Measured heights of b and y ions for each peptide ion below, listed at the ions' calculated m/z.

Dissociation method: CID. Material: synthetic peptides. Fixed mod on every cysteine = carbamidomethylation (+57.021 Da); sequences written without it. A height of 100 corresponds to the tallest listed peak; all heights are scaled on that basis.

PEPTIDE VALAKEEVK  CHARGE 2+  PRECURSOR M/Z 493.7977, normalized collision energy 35
147.113	6	y1
171.113	17	b2
242.168	2	b5^2
246.181	25	y2
284.197	13	b3
316.684	4	y5^2
352.203	4	y6^2
355.234	8	b4
371.211	1	b7^2
375.224	7	y3
408.745	100	y7^2
420.745	1	b8^2
444.263	77	y8^2
483.329	5	b5
504.266	13	y4
612.372	8	b6
632.361	35	y5
703.398	56	y6
741.414	37	b7
816.483	49	y7
840.483	27	b8
887.520	6	y8

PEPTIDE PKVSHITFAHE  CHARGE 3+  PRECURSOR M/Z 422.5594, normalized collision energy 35
143.063	1	y2^2
148.060	18	y1
226.155	14	b2
252.116	4	y4^2
275.161	30	b5^2
285.119	12	y2
302.640	3	y5^2
325.223	10	b3
331.703	100	b6^2
356.156	21	y3
359.182	18	y6^2
382.227	19	b7^2
412.255	6	b4
427.711	18	y7^2
455.761	5	b8^2
471.227	18	y8^2
491.279	27	b9^2
503.225	39	y4
520.762	82	y9^2
549.314	38	b5
559.809	31	b10^2
584.809	69	y10^2
604.273	97	y5
662.398	2	b6
717.357	19	y6
941.448	1	y8
981.552	2	b9

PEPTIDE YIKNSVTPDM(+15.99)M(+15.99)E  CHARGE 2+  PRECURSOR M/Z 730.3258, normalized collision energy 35
277.155	2	b2
295.096	2	y2
405.250	1	b3
442.131	5	y3
519.293	2	b4
557.158	2	y4
583.282	10	b10^2
592.252	8	y10^2
606.325	2	b5
648.794	4	y11^2
654.211	100	y5
656.799	9	b11^2
705.393	38	b6
755.259	49	y6
806.441	72	b7
854.327	2	y7
941.359	2	y8
1018.520	6	b9
1055.402	9	y9
1165.556	3	b10
1183.497	11	y10

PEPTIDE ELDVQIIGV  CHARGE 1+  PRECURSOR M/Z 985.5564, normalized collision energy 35
358.161	1	b3
457.229	3	b4
529.334	5	y5
585.288	10	b5
698.372	66	b6
811.456	100	b7
868.477	34	b8

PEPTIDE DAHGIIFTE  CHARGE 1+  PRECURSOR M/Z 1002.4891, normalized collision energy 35
324.130	3	b3
381.152	12	b4
396.177	1	y3
494.236	39	b5
607.320	55	b6
679.366	3	y6
754.388	58	b7
816.425	37	y7
855.436	100	b8
887.462	13	y8

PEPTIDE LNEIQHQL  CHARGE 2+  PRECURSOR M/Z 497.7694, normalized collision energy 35
228.134	58	b2
260.160	10	y2
357.177	48	b3
368.193	26	b6^2
384.206	19	y6^2
397.219	81	y3
432.222	87	b7^2
441.227	65	y7^2
470.261	81	b4
525.278	61	y4
598.320	19	b5
638.362	68	y5
735.378	19	b6
767.405	100	y6
863.437	10	b7
881.448	13	y7

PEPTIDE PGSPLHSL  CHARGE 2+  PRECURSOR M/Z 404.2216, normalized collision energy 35
132.102	7	y1
155.081	30	b2
219.134	37	y2
235.142	4	y4^2
242.114	33	b3
283.668	7	y5^2
295.158	67	b6^2
327.184	4	y6^2
339.166	100	b4
356.193	22	y3
452.250	30	b5
469.277	7	y4
566.330	48	y5
589.309	41	b6
653.362	30	y6
710.383	33	y7

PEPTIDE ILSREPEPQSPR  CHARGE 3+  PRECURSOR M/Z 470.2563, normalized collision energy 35
227.175	9	b2
292.661	34	y5^2
359.204	3	y3
405.709	2	y7^2
413.227	17	b7^2
487.262	2	y4
525.783	1	b9^2
584.315	20	y5
591.797	100	y10^2
599.351	5	b5
648.339	13	y11^2
825.446	10	b7